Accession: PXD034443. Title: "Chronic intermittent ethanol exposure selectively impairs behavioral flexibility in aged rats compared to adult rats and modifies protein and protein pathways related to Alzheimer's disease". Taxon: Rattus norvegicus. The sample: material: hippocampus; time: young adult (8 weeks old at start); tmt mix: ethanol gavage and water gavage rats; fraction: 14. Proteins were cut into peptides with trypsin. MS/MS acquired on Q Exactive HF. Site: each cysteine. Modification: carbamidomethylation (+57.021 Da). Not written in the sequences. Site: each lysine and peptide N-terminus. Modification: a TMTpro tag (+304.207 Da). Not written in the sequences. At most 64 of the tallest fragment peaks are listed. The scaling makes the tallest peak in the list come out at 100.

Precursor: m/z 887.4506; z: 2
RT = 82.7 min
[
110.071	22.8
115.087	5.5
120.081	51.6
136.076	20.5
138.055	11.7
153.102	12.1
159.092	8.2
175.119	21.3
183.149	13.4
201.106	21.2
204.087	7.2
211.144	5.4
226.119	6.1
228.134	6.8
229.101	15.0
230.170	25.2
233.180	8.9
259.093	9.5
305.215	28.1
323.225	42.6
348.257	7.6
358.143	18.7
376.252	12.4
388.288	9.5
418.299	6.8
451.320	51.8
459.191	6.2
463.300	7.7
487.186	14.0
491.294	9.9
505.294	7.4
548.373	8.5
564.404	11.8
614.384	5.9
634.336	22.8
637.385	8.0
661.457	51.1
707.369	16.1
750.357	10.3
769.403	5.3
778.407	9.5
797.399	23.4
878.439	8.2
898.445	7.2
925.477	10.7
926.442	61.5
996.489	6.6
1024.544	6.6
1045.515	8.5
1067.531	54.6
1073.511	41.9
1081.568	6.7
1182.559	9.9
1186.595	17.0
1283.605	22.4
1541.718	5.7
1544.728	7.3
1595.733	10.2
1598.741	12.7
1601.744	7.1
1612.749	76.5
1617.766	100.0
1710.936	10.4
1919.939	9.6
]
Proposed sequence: WTDAFVGLSTCGR [99%]
Modified residues: only the fixed ones | Formula: C72[13C]7H121N19[15N]2O23S | Monoisotopic mass: 1772.8840 Da | Protein: Carbohydrate deacetylase (Ydjc, G3V683) | Protein's organism: Rattus norvegicus | Precursor neutral mass: 1772.887 Da
Peak labels: 120.081 -> immonium F; 159.092 -> immonium W; 175.119 -> y1; 305.215 -> intact tag; 463.300 -> a1; 491.294 -> b1; 707.369 -> b3; 750.357 -> y7; 778.407 -> b4; 878.439 -> precursor-H2O++; 925.477 -> b5; 996.489 -> y9; 1024.544 -> b6; 1067.531 -> y10; 1081.568 -> b7; 1182.559 -> y11; 1283.605 -> y12